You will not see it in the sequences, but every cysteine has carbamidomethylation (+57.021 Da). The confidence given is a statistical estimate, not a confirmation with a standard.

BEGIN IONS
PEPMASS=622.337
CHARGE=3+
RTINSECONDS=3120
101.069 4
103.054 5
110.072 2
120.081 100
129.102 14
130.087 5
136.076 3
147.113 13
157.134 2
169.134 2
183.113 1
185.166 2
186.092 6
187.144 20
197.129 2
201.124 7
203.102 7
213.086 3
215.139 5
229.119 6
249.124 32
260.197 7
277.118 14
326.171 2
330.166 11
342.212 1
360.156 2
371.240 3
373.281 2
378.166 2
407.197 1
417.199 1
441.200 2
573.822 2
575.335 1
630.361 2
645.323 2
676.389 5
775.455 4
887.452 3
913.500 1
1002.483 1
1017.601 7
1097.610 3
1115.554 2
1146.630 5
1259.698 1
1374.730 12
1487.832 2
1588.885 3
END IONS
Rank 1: FETIDLEGGKVTSDILK (prob. 0.99)
Modified residues: none | Theoretical neutral mass: 1863.9830 Da | Share of listed intensity explained: 80% | Cleavages seen: 11 of 16 | Precursor neutral mass: 1863.989 Da
Annotation: 147.113 (y1 +K), 260.197 (y2 +L), 373.281 (y3 +I), 187.144 (y3²⁺), 575.335 (y5 +SD), 676.389 (y6 +T), 775.455 (y7 +V), 1017.601 (y10 +GGK), 1146.630 (y11 +E), 573.822 (y11²⁺), 630.361 (y12²⁺ +L), 1487.832 (y14 +ID), 1588.885 (y15 +T), 277.118 (b2 +FE), 378.166 (b3 +T), 129.102 (y1-H2O), 130.087 (y1-NH3), 360.156 (b3-H2O), 249.124 (a2), 183.113 (VT-H2O internal), 197.129 (TI-H2O internal), 201.124 (VT internal), 215.139 (TI internal), 229.119 (ID internal), 330.166 (TID internal), 342.212 (GGKV internal), 417.199 (TSDI internal), 120.081 (immonium F)

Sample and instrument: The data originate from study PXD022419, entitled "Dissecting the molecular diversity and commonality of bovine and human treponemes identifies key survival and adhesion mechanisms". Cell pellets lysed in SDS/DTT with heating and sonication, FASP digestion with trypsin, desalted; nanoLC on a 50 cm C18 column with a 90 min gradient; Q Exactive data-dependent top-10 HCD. Sample details: organism: Treponema pedis; material: cell pellet. The digestion used trypsin. Measurements were performed with Q Exactive as the instrument.